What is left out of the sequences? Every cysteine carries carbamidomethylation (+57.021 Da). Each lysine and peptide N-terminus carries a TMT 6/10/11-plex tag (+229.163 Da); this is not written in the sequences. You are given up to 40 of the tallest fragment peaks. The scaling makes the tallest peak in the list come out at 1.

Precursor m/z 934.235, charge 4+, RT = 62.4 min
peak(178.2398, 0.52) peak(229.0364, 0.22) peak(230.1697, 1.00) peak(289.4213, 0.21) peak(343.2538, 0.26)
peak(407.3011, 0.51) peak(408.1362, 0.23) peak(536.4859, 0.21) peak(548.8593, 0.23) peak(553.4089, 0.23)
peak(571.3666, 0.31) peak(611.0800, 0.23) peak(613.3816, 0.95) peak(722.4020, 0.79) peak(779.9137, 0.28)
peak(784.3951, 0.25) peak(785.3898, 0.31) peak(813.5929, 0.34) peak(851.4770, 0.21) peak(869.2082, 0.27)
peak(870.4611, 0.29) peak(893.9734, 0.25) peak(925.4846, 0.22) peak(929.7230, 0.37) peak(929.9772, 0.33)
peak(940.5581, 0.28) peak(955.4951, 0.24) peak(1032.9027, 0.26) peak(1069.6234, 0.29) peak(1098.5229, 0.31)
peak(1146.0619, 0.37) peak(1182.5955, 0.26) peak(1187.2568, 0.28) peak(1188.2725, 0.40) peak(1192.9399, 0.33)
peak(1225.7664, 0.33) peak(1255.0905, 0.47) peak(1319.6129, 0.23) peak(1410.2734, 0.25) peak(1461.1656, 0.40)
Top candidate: LLKPGEEPSEYTDEEDTKDHNKQD - high
Mods: only the fixed ones
Chemical formula: C150[13C]16H261N35[15N]4O57
Monoisotopic mass: 3732.9142 Da
Cleavages seen: 9 of 23
Taxon: Felis catus
Observed mass: 3732.911 Da
Residues whose order the peaks leave open: L2-K3, P4-E6, P8-E10, T12-E15, T17-D19, H20-D24
Fragment matches:
230.1697 tag ion
613.3816 b_7(2+)
722.4020 y_8(2+)
407.3011 b_3(2+)
1255.0905 y_17(2+)
1461.1656 y_21(2+)
1146.0619 b_16(2+)
929.7230 p-H2O(4+)
813.5929 b_3
929.9772 p-NH3(4+)
1225.7664 b_7
1098.5229 y_14(2+)
870.4611 y_5
779.9137 y_9(2+)
343.2538 b_1
955.4951 b_19(3+)
1319.6129 y_18(2+)
548.8593 b_6(2+)
851.4770 b_11(2+)

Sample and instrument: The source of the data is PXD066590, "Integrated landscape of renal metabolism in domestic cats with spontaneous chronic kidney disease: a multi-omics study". Biological source: Felis catus. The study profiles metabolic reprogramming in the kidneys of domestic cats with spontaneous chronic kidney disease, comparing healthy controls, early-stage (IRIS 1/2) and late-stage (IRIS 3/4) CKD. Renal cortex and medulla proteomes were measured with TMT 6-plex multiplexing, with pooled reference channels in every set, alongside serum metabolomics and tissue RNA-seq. Sample details: material: kidney cortex. Proteins were cut into peptides with trypsin. Instrument used: Orbitrap Fusion Lumos.